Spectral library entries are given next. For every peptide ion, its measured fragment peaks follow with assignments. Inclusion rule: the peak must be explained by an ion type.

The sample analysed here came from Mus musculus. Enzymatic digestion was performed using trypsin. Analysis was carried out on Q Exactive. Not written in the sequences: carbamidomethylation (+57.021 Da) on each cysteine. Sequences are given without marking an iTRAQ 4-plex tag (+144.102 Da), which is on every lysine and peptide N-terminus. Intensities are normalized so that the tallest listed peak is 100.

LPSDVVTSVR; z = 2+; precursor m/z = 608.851
> 145.108 : 39 = whole tag
> 157.097 : 2 = internal PS-CO
> 158.092 : 3 = y1-NH3
> 175.119 : 15 = y1
> 185.092 : 2 = internal PS
> 230.198 : 11 = a1
> 257.161 : 2 = y2-NH3
> 258.193 : 11 = b1
> 274.187 : 2 = y2
> 282.108 : 1 = internal PSD-H2O
> 300.119 : 9 = internal PSD
> 344.192 : 2 = y3-NH3
> 361.219 : 2 = y3
> 399.187 : 10 = internal PSDV
> 445.240 : 2 = y4-NH3
> 462.268 : 3 = y4
> 480.263 : 1 = y9 2+
> 498.256 : 6 = internal PSDVV
> 557.306 : 5 = b4
> 561.336 : 5 = y5
> 599.306 : 2 = internal PSDVVT
> 656.373 : 3 = b5
> 660.404 : 29 = y6
> 775.432 : 7 = y7
> 862.464 : 11 = y8
> 941.505 : 8 = y9-H2O
> 942.497 : 4 = y9-NH3
> 959.515 : 100 = y9
Certainty: very high

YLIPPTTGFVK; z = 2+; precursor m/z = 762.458
> 120.081 : 9 = imm F
> 136.076 : 24 = imm Y
> 145.108 : 72 = whole tag
> 199.108 : 13 = internal PT
> 280.178 : 10 = a1
> 291.215 : 46 = y1
> 308.172 : 55 = b1
> 390.283 : 29 = y2
> 393.261 : 9 = a2
> 421.257 : 77 = b2
> 495.791 : 6 = y8 2+
> 506.345 : 11 = a3
> 534.342 : 18 = b3
> 537.353 : 11 = y3
> 594.373 : 20 = y4
> 601.297 : 17 = internal PPTTGF
> 695.421 : 23 = y5
> 796.469 : 16 = y6
> 893.522 : 36 = y7
> 972.562 : 5 = y8-H2O
> 990.574 : 100 = y8
Certainty: very high

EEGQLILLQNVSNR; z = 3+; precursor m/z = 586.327
> 145.108 : 62 = whole tag
> 175.119 : 66 = y1
> 246.156 : 33 = a1
> 289.162 : 19 = y2
> 376.193 : 18 = y3
> 403.194 : 10 = b2
> 475.263 : 15 = y4
> 560.282 : 13 = a4
> 588.275 : 100 = b4
> 589.304 : 30 = y5
> 673.362 : 13 = a5
> 700.342 : 14 = y6-NH3
> 701.359 : 99 = b5
> 717.365 : 57 = y6
> 830.448 : 36 = y7
> 943.533 : 25 = y8
Certainty: very high